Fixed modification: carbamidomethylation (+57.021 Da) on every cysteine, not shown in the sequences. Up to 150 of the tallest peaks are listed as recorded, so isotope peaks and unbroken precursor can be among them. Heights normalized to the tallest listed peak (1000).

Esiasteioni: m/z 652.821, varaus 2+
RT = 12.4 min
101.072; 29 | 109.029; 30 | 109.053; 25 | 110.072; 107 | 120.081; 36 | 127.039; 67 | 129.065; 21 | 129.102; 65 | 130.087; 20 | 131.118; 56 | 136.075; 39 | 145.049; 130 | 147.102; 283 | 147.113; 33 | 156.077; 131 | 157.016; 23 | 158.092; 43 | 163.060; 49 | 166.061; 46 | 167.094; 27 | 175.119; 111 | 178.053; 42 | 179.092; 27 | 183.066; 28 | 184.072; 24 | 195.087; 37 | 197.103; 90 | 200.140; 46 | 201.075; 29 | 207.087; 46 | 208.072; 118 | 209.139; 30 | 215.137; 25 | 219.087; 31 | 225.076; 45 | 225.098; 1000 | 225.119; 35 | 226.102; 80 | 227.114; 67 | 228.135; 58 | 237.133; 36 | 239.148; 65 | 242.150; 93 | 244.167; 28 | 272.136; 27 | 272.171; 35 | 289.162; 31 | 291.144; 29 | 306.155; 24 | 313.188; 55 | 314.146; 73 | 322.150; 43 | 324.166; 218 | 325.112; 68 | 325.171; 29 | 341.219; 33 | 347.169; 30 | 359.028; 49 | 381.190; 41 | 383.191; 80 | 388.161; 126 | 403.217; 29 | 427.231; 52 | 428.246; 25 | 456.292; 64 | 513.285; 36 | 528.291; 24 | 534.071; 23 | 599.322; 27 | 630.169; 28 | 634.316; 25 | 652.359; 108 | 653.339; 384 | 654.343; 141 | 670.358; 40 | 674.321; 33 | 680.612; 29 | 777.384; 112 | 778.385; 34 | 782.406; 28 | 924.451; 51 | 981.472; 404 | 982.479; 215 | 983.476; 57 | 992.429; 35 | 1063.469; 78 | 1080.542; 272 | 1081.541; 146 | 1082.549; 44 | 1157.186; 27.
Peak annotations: {"175.119": "y1", "289.162": "y2", "777.384": "y8", "924.451": "y9", "981.472": "y10", "1080.542": "y11", "225.098": "b2", "324.166": "b3", "381.190": "b4", "158.092": "y1-NH3", "272.136": "y2-NH3", "528.291": "y5-H2O", "207.087": "b2-H2O", "306.155": "b3-H2O", "197.103": "a2", "209.139": "int HV-CO", "237.133": "int HV", "110.072": "imm(H)", "120.081": "imm(F)", "226.102": "b2 iso1", "325.171": "b3 iso1", "778.385": "y8 iso1", "982.479": "y10 iso1", "983.476": "y10 iso2", "1081.541": "y11 iso1", "1082.549": "y11 iso2"}
Likeliest peptide: SHVGFGSSVASNR
Conf.: high, 99%
Mods: none | Theoretical neutral mass: 1303.6269 Da | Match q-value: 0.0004 | Measured neutral mass: 1303.627 Da | Order not shown by the fragments: S1-H2, G6-S11

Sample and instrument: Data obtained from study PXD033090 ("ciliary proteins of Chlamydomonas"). Sample source (organism): Chlamydomonas reinhardtii. The study asks how different transition zone proteins control the protein composition of cilia in Chlamydomonas reinhardtii. Cilia were isolated from wild type and three transition zone mutants (tctn1, cep290, nphp4) and profiled by label-free proteomics. Protease: trypsin. For these measurements the instrument was Q Exactive HF and fragmentation was done by HCD.